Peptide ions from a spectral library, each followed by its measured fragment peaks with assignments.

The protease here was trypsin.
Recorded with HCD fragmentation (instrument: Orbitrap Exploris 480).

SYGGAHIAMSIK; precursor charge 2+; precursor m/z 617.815
120.081 2
122.071 5
129.102 26 y_1-H2O
130.086 25 y_1-NH3
136.076 16 immonium Y
141.066 5
143.118 14
147.113 42 y_1
159.077 6
173.129 3
175.119 6
178.086 4
187.071 12
197.129 3
207.088 3
214.155 3
223.108 100 a_2
223.154 2 HI-CO internal
228.986 2
251.102 12 b_2
251.149 3 HI internal
260.197 10 y_2
270.180 2
277.118 2
290.114 3 b_3-H2O
295.151 3
299.172 2
308.124 4 b_3
316.114 5
322.186 3 AHI internal
323.145 7 GGAH internal
326.158 2
339.203 3
340.207 4
347.228 12 y_3
354.158 3
357.215 3
358.217 3
365.144 3 b_4
385.191 2
400.228 11 y_7(2+)
403.213 3
408.241 3
435.752 2
436.234 8
461.315 4
464.257 6 y_9(2+)
478.269 5 y_4
486.208 2
492.768 33 y_10(2+)
507.268 8
524.278 2
540.258 2
545.246 7 a_6
549.306 21 y_5
555.233 2 b_6-H2O
565.297 8 y_11-H2O(2+)
573.240 13 b_6
574.304 13 y_11(2+)
581.845 3
591.291 3
599.387 2
600.357 2
608.830 3
638.307 7
658.329 5 a_7
662.390 16 y_6
664.365 5
665.361 6
666.354 2
668.319 3 b_7-H2O
686.325 11 b_7
707.330 6
725.341 8
748.336 4
757.363 10 b_8
778.432 4
799.449 16 y_7
805.428 4
820.412 7
838.426 4
870.504 4
880.384 3
888.404 10 b_9
891.523 3
892.516 5
918.516 2
927.507 6 y_9
957.422 14 b_10-H2O
966.522 2 y_10-H2O
975.434 14 b_10
984.528 48 y_10
1019.574 4
1020.571 11
1027.443 2
1047.554 2
1070.507 5 b_11-H2O
1084.472 3
1088.521 3 b_11
1139.481 5
Chance of being right: 99%

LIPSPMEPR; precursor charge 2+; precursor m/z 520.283
120.081 100
129.066 6
129.102 82
130.086 14
136.076 40
141.102 15
143.118 45
147.113 28
157.097 29
157.134 42
158.093 6 y_1-NH3
169.097 24
169.133 9
171.113 11
173.129 9
175.119 38 y_1
181.097 22
183.149 30
185.092 28
185.128 11
185.164 7
186.091 9
187.144 7
188.107 12
191.118 16
197.128 10
199.107 5
199.180 62 a_2
201.125 8
203.119 6
204.134 17
209.091 14
211.144 11
213.087 6
215.140 7
219.113 12
227.175 18 b_2
228.988 6
230.131 7
231.114 42
241.083 9
242.185 6
244.166 20
248.139 6
249.123 6
249.159 9
259.103 6
272.171 28 y_2
280.165 5
282.181 6
301.188 23
315.158 45 y_5(2+)
346.243 5
347.171 7
358.144 7 PME internal
359.239 7
373.215 11
385.136 10
387.166 6
388.151 6
402.719 6
407.199 14 y_7(2+)
429.756 7
433.580 7
456.255 15
459.330 7
465.277 7
483.257 8
488.285 14
494.276 9
502.254 5
513.801 27
514.600 6
516.208 16
532.254 9 y_4
544.802 9
553.299 19
569.316 8
581.304 27
588.378 7
601.338 6
617.325 49
629.307 65 y_5
633.835 6
649.869 15
684.285 12
694.386 21
716.339 27 y_6
717.426 14
726.323 6
745.421 39
797.389 6
805.421 8
813.393 65 y_7
822.447 17
858.507 19
873.503 15
893.483 10
929.553 14
1026.593 11
Chance of being right: 99%

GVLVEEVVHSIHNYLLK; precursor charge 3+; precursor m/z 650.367
120.081 18
127.087 4
129.102 100 a_2
130.065 11
130.086 12 y_1-NH3
132.081 9
136.076 18 immonium Y
147.113 23 y_1
155.082 4
157.097 28 b_2
159.092 87
170.060 11
171.149 4
175.120 6
183.114 5
185.165 35
187.072 6
187.089 4
199.144 3
199.180 4
201.123 11
213.160 13
217.134 12
225.099 4
225.159 7
226.119 3
228.970 13
229.001 3
229.118 15
245.128 6
248.161 7
259.092 10
260.196 12 y_2
270.181 31 b_3
286.142 7
324.131 6
332.194 4
342.110 4
358.160 19 VEE internal
373.281 4 y_3
395.228 11
411.164 10
429.235 4
457.231 8 VEEV internal
471.246 4 LVEE internal
482.239 4
492.221 12
510.235 10
511.236 12
536.342 3 y_4
553.814 4 y_9-H2O(2+)
562.812 13 y_9(2+)
563.322 7
567.279 15
572.788 7
590.787 4
596.288 3
604.786 11
612.346 7 y_10(2+)
623.315 10
629.336 4
640.332 4
654.326 11
661.333 5
661.869 4
662.375 8
680.351 14
681.360 15
696.869 6
710.865 14
717.888 3 y_12-NH3(2+)
726.407 11 b_7
767.397 4
781.927 10 y_13-H2O(2+)
782.414 10 y_13-NH3(2+)
787.440 10 y_6
790.926 28 y_13(2+)
792.375 4
793.365 4
795.375 8
796.394 9
809.378 17
810.380 22
840.458 26 y_14(2+)
852.411 25
853.411 29
865.445 5
888.500 7 y_15-NH3(2+)
897.003 14 y_15(2+)
900.536 7 y_7
908.433 10
909.444 13
978.517 3
987.563 21 y_8
1038.491 9
1039.491 14
1124.625 24 y_9
1184.645 3
1223.683 9 y_10
1322.701 4
Chance of being right: 99%